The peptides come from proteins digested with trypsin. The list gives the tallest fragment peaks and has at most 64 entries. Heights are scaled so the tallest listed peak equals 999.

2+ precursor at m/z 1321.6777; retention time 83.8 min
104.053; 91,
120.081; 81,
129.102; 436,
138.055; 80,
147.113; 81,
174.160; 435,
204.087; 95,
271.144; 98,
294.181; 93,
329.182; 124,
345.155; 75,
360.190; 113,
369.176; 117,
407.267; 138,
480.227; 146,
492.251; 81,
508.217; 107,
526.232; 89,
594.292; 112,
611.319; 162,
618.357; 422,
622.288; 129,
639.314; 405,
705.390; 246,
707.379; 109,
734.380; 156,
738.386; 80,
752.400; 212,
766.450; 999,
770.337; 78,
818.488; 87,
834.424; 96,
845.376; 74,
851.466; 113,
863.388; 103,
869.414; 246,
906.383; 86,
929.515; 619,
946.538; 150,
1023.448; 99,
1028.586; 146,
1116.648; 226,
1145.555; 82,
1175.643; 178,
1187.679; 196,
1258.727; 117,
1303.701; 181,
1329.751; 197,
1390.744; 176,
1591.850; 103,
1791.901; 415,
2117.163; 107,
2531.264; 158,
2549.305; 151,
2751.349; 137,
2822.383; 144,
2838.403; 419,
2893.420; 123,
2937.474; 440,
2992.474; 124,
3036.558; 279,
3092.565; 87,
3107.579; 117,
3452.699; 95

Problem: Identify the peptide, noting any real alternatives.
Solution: FYTNLIVGSQESGAFVYPYVIFK - secure, 99%

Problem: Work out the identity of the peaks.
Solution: 147.113 y1, 294.181 y2, 407.267 y3, 766.450 y6, 929.515 y7, 1028.586 y8, 1175.643 y9, 1303.701 y11, 1390.744 y12, 1791.901 y16, 526.232 b4, 639.314 b5, 752.400 b6, 851.466 b7, 129.102 y1-H2O, 508.217 b4-H2O, 622.288 b5-NH3, 734.380 b6-H2O, 611.319 a5, 329.182 internal-TNL, 360.190 internal-VYP, 120.081 immonium F
Further peaks fit a co-eluting peptide: GVMGYTEDAVVSSDFLGDTHSSIFDAAAGIQLSPQFVK [z=3] - 705.390 y6, 946.538 y8, 1023.448 b10, 1116.648 y10, 1187.679 y11, 1329.751 y13, 1591.850 y15, 2549.305 y24, 2838.403 y27, 2937.474 y28, 3107.579 y30, 3452.699 y33